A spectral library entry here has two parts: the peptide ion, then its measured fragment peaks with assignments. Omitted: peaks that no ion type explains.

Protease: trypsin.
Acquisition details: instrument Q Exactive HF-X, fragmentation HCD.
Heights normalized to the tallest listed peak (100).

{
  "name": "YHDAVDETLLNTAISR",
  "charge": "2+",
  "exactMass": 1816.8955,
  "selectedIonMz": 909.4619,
  "peak_mz": [175.121, 187.146, 215.142, 273.138, 301.133, 375.239, 416.161, 487.199, 586.270, 661.370, 701.293, 774.456, 827.933, 887.549, 900.460, 988.592, 1117.635, 1232.664, 1331.733, 1402.771, 1517.798],
  "height": [16, 36, 100, 9, 54, 28, 21, 16, 16, 8, 7, 34, 12, 7, 10, 9, 10, 26, 12, 12, 29],
  "ann": ["y1", "int TL-CO", "int TL", "a2", "b2", "y3", "b3", "b4", "b5", "y6", "b6", "y7", "y15++", "y8", "precursor-H2O++", "y9", "y10", "y11", "y12", "y13", "y14"]
}
Match probability: 90%

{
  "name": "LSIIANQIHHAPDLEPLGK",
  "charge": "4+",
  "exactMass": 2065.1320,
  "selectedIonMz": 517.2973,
  "peak_mz": [129.104, 147.114, 159.115, 173.131, 201.126, 204.137, 414.275, 784.923, 820.440, 868.485, 876.984],
  "height": [18, 15, 22, 100, 61, 31, 68, 24, 69, 24, 43],
  "ann": ["y1-H2O", "y1", "y3++", "a2", "b2", "y2", "y4", "y14++", "y15++", "y8", "y16++"]
}
Match probability: 99%